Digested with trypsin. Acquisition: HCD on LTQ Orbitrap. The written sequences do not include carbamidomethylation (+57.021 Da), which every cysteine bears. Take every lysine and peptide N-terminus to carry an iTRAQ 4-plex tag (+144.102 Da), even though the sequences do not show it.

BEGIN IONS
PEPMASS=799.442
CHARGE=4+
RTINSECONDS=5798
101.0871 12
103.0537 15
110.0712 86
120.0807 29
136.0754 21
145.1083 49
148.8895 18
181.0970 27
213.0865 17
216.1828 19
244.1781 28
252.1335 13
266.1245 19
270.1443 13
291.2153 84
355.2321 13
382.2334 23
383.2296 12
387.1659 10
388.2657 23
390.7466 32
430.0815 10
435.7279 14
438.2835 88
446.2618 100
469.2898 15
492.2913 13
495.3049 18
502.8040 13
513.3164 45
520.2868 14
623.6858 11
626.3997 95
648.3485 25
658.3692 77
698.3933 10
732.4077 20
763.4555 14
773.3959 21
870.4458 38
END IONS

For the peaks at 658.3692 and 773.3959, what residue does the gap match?
Gap of 115.0267 observed, consistent with residue mass 115.0269 for asparagine (N) with deamidation.

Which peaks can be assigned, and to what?
291.22 y1 +K | 438.28 y2 +F | 658.37 y4 +GY | 773.40 y5 +N[Deamidated] | 870.45 y6 +P | 435.73 y6^2+ | 244.18 b1 +V | 513.32 b4 +PTA | 626.40 b5 +I | 763.46 b6 +H | 382.23 b6^2+ | 446.26 b7^2+ +Q | 502.80 b8^2+ +L | 698.39 b11^2+ +YLD | 623.69 b14^3+ +SNK | 495.30 b4-18 | 216.18 a1 | 213.09 int. PN[Deamidated] | 252.13 int. PTA-18 | 266.12 int. HQ | 270.14 int. PTA | 383.23 int. PTAI | 492.29 int. IHQL | 520.29 int. PTAIH | 648.35 int. PTAIHQ | 110.07 imm(H) | 120.08 imm(F) | 136.08 imm(Y) | 145.11 whole tag

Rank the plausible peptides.
VPTAIHQLYLDSNKIETIPN[Deamidated]GYFK
Estimated confidence: very high

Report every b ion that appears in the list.
b1, b4, b5, b6, b7, b8, b11 and b14.

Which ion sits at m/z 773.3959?
The peak at m/z 773.3959 is the ion y5, which here means the last 5 residues (NGYFK), charge 1+.